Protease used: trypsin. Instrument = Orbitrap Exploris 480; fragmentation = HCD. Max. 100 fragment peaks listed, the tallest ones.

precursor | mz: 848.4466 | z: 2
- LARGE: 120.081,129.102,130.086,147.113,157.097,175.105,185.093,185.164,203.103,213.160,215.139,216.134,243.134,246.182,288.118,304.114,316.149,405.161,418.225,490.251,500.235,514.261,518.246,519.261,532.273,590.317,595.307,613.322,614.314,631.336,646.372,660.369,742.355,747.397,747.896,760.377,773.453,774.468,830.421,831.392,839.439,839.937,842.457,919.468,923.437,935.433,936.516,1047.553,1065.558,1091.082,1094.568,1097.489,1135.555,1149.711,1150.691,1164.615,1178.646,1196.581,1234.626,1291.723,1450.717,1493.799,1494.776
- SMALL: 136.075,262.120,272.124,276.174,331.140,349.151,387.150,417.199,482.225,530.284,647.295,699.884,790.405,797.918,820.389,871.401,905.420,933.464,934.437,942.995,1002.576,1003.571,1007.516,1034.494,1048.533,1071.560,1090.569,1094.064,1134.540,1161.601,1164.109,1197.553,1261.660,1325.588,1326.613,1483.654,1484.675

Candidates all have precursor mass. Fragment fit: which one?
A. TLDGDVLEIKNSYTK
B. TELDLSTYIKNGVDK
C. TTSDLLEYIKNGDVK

Candidate C: TTSDLLEYIKNGDVK. Matches (b and y ions) = 3 for A, 10 for B and 22 for C.

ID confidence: almost certain
Interpreted peaks:
129.10,y1-H2O
130.09,y1-NH3
136.08,imm(Y)
147.11,y1
185.09,b2-H2O
203.10,b2
215.14,LE-CO internal
243.13,LE internal
246.18,y2
272.12,b3-H2O
304.11,TSD internal
316.15,SDL internal
387.15,b4-H2O
405.16,b4
417.20,TSDL internal
418.23,y4
490.25,a5
500.24,b5-H2O
514.26,y5-H2O
518.25,b5
532.27,y5
613.32,b6-H2O
631.34,b6
646.37,y11++
660.37,y6
747.40,y13++
747.90,y13++ 13C
760.38,b7
773.45,y7
797.92,y14++
839.44,p-H2O++
839.94,p-NH3++
905.42,b8-H2O
923.44,b8
936.52,y8
1047.55,y9-H2O
1048.53,y9-NH3
1065.56,y9
1164.62,b10
1178.65,y10
1291.72,y11
1450.72,b13
1493.80,y13